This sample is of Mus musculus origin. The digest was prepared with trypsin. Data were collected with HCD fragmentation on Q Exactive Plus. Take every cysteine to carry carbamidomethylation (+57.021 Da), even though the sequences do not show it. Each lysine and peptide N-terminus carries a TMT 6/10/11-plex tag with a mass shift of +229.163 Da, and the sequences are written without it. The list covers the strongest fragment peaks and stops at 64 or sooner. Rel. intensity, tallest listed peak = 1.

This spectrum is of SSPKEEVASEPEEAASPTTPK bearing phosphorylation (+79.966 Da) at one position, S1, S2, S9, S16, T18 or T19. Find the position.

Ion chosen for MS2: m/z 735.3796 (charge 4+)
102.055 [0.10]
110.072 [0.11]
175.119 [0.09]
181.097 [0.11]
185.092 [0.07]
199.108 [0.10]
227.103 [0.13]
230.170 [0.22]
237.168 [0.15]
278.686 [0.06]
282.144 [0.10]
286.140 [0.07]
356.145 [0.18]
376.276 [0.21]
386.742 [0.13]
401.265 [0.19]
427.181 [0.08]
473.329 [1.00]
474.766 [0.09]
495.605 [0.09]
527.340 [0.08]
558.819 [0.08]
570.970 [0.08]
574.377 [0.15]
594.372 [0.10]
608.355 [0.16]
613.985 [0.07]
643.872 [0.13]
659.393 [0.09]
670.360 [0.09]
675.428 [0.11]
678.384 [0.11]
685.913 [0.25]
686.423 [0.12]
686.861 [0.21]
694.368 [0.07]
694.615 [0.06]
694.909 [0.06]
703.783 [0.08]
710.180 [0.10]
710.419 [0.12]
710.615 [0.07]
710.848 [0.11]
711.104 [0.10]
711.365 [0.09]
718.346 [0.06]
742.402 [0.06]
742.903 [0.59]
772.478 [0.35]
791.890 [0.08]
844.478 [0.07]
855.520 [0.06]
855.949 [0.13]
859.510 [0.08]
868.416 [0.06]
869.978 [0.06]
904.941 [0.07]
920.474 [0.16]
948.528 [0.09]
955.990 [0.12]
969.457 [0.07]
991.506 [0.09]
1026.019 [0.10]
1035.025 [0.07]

The modification sits at S9, so the peptide is SSPKEEVAS(ph)EPEEAASPTTPK. There is a fit between b6 2+ at 558.819, b7 2+ at 608.355 and b8 2+ at 643.872 and S9, and none between b6 2+ at 558.819, b7 2+ at 608.355 and b8 2+ at 643.872 and S2. S9, not S16, is consistent with b10 2+ at 791.890, y6 at 859.510 and b13 2+ at 969.457. The observation of b6 2+ at 558.819, b7 2+ at 608.355 and b8 2+ at 643.872 is consistent with S9 and inconsistent with S1.

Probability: 0.99
Peak annotations:
102.06 imm E
181.10 int(PT-H2O)
185.09 int(SP)
199.11 int(PT)
227.10 int(EP)
230.17 whole tag
237.17 y2 2+
278.69 y3-H2O 2+
286.14 int(SPT)
356.15 int(EPE)
376.28 y1
386.74 y5 2+
427.18 int(PEEA)
473.33 y2
558.82 b6 2+
574.38 y3
608.36 b7 2+
643.87 b8 2+
675.43 y4
678.38 b9-H3PO4 2+
742.90 b10-H3PO4 2+
772.48 y5
791.89 b10 2+
855.95 b12-H3PO4 2+
859.51 y6
904.94 b12 2+
920.47 b13-H3PO4 2+
955.99 b14-H3PO4 2+
969.46 b13 2+
991.51 b15-H3PO4 2+
1035.03 b16-H3PO4 2+